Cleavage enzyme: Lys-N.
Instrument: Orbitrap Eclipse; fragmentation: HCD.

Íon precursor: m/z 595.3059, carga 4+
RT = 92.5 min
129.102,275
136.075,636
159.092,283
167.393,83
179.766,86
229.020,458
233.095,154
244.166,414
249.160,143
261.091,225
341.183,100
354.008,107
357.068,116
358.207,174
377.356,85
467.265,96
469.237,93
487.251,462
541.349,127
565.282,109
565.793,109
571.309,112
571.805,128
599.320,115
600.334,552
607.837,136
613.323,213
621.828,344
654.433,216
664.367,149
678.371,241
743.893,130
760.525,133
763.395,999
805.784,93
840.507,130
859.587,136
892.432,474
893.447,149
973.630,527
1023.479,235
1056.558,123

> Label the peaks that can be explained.
y2+ +PK (244.166) | y3+ +N (358.207) | y4+ +E (487.251) | y5+ +L (600.334) | y6+ +Y (763.395) | y7+ +E (892.432) | y8+ +M (1023.479) | b5+ (541.349) | b6+ +I (654.433) | b7+ +W (840.507) | b10++ +GED (571.309) | b11++ +T (621.828) | b12++ +L (678.371) | b13++ +M (743.893) | y1-H2O+ (129.102) | y3-NH3+ (341.183) | y4-H2O+ (469.237) | b11-NH3++ (613.323) | internal ME-CO (233.095) | internal ME (261.091) | Y immonium (136.075) | W immonium (159.092) | b10++ isotope (571.805)

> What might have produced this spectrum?
KNKGIIWGEDTLMEYLENPK - 0.99

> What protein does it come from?
Cytochrome c (CYCS, P99999), residues 54 to 73.

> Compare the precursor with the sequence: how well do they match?
-1.8 ppm, based on a calculated m/z of 595.3070.

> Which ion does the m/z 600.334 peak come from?
Assignment for m/z 600.334: y5+, i.e. the last 5 residues (LENPK), charge 1+.